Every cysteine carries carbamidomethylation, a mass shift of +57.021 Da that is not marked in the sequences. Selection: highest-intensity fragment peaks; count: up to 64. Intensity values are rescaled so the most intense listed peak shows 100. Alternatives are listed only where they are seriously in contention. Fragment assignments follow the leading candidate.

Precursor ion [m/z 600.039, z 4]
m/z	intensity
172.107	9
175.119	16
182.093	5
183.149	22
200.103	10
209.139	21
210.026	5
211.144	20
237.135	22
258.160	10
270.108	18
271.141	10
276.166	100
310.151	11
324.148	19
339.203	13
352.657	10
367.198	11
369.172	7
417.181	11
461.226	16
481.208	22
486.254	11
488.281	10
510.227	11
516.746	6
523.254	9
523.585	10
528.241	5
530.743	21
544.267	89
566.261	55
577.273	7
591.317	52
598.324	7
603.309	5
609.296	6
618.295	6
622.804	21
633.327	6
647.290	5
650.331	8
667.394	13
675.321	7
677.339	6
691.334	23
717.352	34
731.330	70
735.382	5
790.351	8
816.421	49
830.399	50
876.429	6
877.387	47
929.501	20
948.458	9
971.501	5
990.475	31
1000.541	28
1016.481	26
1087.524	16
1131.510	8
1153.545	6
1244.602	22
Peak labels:
m/z 175.119: y1
m/z 276.166: y2
m/z 731.330: y7
m/z 830.399: y8
m/z 1016.481: y9
m/z 1153.545: y10
m/z 577.273: y10++
m/z 237.135: b2
m/z 510.227: b5
m/z 647.290: b6
m/z 324.148: b6++
m/z 352.657: b7++
m/z 417.181: b8++
m/z 481.208: b9++
m/z 530.743: b10++
m/z 1131.510: b11
m/z 566.261: b11++
m/z 1244.602: b12
m/z 622.804: b12++
m/z 691.334: b13++
m/z 461.226: b13+++
m/z 523.254: b14+++
m/z 618.295: b17+++
m/z 258.160: y2-H2O
m/z 528.241: y5-NH3
m/z 209.139: a2
m/z 270.108: internal PGD
m/z 523.585: b14+++ M+1
Likeliest peptide: HVESGHGEQVAIHWVGEPGDTR (almost certain, 99%)
PTMs: none; Elemental formula: C103H153N33O34; Backbone bonds with an ion: 15 of 21; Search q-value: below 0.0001; Protein: Acetyl-coenzyme A synthetase (acsA, A0A9R0P7A7); Position in protein: 89-110; Protein's organism: Amycolatopsis mediterranei; Measured neutral mass: 2396.127 Da; Order not fixed by the main ion series: H1-V2, E3-G5, G16-E17, P18-D20
Probable second peptide in the scan: QAAIVNDLAER (2+, m/z 600.32): b2 200.103, b3 271.141, y4 488.281, y5 603.309, y6 717.352, y7 816.421, y8 929.501, y9 1000.541

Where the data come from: Source species: Amycolatopsis mediterranei S699. enzyme=trypsin. Instrument | Q Exactive.